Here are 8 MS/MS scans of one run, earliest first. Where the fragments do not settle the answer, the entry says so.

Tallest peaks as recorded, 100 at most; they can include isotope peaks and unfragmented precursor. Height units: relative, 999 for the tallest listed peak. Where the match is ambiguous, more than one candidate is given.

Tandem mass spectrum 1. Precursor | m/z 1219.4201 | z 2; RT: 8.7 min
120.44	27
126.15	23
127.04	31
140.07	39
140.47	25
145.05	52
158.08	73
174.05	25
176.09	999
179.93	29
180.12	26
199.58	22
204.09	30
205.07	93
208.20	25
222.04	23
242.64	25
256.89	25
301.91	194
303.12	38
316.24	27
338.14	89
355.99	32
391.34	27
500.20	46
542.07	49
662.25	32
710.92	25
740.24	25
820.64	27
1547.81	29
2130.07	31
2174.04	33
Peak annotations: none made
Possible peptides: unassigned
Measured neutral mass: 2436.826 Da

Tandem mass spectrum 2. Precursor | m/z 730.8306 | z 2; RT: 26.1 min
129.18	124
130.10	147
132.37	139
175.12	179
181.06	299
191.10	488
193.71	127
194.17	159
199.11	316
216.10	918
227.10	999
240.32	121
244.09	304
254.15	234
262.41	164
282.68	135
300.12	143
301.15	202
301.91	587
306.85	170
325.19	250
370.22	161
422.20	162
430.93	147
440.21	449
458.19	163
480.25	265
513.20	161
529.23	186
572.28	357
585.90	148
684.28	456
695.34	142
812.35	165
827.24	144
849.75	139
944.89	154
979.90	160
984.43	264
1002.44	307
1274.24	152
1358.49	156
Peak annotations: none made
Possible peptides: not identified
Measured neutral mass: 1459.647 Da

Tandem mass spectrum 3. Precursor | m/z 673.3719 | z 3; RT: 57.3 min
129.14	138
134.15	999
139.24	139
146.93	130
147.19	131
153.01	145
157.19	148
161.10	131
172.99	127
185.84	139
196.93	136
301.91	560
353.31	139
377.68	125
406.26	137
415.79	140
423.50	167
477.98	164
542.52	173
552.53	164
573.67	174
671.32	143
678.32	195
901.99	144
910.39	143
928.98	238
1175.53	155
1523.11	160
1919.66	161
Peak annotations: none made
Possible peptides: not identified
Measured neutral mass: 2017.094 Da

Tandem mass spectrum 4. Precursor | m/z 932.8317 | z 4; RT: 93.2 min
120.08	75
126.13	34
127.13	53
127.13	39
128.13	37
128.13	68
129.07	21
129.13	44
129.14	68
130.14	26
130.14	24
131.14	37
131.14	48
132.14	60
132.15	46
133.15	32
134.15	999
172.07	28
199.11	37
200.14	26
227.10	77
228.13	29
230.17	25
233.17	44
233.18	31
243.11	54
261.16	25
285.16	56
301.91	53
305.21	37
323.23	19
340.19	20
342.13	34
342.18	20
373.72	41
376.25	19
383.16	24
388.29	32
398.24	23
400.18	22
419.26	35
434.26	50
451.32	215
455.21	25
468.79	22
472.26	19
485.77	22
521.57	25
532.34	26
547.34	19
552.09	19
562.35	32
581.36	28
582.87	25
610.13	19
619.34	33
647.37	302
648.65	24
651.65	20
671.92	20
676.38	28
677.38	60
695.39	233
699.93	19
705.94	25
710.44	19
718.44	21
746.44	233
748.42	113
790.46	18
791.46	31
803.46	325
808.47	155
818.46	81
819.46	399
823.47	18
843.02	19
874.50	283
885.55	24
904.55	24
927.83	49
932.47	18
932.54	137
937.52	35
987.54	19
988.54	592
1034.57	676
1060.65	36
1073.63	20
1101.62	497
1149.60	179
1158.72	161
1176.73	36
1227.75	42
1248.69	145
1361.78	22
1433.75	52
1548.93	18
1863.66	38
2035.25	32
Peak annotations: none made
Possible peptides: not identified
Measured neutral mass: 3727.298 Da
Some peaks fit a peptide that may have been co-isolated: [TMTpro]-NLDVGANIFIGNLDPEIDEK[TMTpro], 3+, precursor 932.18. Ions: y(1) at 451.32, b(2) at 532.34, b(3) at 647.37, y(3) at 695.39, b(4) at 746.44, b(5) at 803.46, y(4) at 808.47, b(6) at 874.50, y(5) at 937.52, b(7) at 988.54, y(6) at 1034.57, b(8) at 1101.62, y(7) at 1149.60, b(9) at 1248.69, b(10) at 1361.78, y(10) at 1433.75

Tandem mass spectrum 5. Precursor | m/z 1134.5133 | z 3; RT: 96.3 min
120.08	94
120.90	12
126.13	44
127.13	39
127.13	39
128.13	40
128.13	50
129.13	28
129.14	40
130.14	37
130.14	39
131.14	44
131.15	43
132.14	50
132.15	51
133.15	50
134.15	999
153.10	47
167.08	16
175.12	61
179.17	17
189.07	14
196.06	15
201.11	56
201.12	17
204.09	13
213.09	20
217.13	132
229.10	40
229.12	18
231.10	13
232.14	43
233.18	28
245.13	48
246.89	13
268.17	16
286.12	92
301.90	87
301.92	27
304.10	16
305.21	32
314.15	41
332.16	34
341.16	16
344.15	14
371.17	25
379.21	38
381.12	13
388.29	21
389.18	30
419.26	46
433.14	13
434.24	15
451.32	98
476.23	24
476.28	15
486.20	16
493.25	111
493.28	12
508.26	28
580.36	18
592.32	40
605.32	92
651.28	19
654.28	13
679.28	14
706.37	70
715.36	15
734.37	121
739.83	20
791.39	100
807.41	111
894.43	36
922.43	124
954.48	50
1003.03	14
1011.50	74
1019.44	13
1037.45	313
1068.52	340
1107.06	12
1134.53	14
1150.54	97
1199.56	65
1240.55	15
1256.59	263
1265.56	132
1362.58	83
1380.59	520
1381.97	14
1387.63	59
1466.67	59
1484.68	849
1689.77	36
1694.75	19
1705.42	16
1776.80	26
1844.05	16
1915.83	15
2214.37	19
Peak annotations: none made
Possible peptides: not identified
Measured neutral mass: 3400.518 Da

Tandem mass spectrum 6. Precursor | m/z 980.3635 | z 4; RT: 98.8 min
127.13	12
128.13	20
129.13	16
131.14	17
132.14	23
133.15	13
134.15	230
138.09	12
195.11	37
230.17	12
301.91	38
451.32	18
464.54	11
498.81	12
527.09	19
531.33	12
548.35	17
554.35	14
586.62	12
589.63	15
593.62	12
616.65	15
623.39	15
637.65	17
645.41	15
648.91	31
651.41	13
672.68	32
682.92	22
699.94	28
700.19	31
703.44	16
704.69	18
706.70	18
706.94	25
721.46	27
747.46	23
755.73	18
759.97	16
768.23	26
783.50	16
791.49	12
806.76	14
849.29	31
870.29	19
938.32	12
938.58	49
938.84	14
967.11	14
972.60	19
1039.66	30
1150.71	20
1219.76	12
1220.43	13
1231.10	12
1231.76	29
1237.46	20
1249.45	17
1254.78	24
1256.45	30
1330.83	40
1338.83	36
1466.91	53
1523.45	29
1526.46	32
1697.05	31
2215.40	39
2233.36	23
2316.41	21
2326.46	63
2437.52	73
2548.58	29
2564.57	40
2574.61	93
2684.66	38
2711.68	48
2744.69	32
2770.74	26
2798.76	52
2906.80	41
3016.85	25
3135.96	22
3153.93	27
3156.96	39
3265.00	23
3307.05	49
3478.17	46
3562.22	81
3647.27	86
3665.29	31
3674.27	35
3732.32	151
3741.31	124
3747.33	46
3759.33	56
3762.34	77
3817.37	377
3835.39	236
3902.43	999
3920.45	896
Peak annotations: none made
Possible peptides: not identified
Measured neutral mass: 3917.425 Da

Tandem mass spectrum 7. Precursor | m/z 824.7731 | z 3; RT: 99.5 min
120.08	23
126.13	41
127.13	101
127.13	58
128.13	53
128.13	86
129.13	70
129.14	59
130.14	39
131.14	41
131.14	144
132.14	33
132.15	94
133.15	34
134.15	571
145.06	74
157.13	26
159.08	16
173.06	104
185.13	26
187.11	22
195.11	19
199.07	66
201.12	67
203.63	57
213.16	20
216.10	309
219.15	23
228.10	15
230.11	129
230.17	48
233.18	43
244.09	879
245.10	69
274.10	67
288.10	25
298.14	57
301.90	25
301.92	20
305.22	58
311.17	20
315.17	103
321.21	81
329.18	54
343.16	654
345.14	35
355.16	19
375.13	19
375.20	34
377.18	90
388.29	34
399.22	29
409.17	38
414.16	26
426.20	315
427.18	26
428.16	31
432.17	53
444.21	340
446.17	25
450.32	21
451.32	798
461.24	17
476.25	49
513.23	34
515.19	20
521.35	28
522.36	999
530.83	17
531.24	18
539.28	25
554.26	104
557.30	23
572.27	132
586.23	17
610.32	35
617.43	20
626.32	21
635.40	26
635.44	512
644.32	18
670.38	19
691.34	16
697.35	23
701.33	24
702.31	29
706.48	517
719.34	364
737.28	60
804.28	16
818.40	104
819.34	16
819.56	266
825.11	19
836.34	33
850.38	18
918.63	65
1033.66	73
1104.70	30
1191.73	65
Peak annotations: none made
Possible peptides: no reliable match
Measured neutral mass: 2471.297 Da

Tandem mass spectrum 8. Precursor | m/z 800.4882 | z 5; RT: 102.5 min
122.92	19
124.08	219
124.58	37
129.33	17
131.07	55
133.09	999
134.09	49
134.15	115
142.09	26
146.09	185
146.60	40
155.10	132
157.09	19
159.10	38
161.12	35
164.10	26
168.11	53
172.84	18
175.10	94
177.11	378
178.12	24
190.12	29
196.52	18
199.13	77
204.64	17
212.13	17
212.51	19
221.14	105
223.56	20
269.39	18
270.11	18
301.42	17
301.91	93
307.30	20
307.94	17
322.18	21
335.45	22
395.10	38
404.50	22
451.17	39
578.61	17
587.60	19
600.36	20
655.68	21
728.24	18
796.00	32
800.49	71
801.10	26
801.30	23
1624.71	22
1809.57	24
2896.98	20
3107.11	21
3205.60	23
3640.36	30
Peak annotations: none made
Possible peptides: unknown
Measured neutral mass: 3997.405 Da

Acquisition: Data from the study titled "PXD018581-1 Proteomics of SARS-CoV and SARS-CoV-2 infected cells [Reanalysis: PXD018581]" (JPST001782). Samples were multiplexed with TMT labelling, so each run holds several conditions. Conditions of this sample: organism: Homo sapiens; strain: H1299; material: cells. The enzyme used for digestion was trypsin. What were the spectra measured on? Q Exactive HF-X.